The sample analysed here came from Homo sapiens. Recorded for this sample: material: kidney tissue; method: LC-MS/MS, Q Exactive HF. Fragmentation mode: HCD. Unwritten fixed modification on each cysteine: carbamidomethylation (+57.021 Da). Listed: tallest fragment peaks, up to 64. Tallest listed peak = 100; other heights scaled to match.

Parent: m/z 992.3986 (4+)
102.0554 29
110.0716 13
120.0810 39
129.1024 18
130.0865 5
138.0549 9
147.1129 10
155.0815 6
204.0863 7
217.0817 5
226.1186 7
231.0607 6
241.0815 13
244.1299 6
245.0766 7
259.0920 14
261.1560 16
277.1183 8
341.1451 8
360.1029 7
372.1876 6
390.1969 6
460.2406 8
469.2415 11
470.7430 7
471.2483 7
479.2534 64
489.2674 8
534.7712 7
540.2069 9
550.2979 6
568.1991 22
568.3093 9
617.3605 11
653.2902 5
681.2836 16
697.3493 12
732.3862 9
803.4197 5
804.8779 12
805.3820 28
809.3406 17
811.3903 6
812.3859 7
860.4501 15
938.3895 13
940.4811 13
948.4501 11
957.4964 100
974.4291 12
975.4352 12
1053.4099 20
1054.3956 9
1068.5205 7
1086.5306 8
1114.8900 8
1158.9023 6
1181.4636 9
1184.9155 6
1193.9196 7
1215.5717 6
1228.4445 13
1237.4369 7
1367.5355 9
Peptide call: DEAHLQEDQ[+0.9840]GEEECFHDCSASFEEEPGADKVENK [50%]; or DEAHLQEDQGEEECFHDCSASFEEEPGADKVENK via the M+1 peak [30%]; or DEAHLQ[+0.9840]EDQGEEECFHDCSASFEEEPGADKVENK [5%]
Taxon: Homo sapiens
Peak labels, taking the likeliest candidate: {"immonium E": 102.0554, "immonium H": 110.0716, "immonium F": 120.0810, "y1-H2O": 129.1024, "y1-NH3": 130.0865, "y1": 147.1129, "int PG": 155.0815, "a2": 217.0817, "int PGA": 226.1186, "int EE-H2O": 241.0815, "y2-NH3": 244.1299, "b2": 245.0766, "int EE": 259.0920, "y2": 261.1560, "int FE": 277.1183, "int PGAD": 341.1451, "y3-H2O": 372.1876, "y3": 390.1969, "int PGADK": 469.2415, "y9-NH3++": 470.7430, "y4-H2O": 471.2483, "y9++": 479.2534, "y4": 489.2674, "y10-H2O++": 534.7712, "int PGADKV": 568.3093, "y5": 617.3605, "y6": 732.3862, "y7": 803.4197, "y8": 860.4501, "b8": 938.3895, "y9-NH3": 940.4811, "y9": 957.4964, "y10-H2O": 1068.5205, "y10": 1086.5306, "y11": 1215.5717}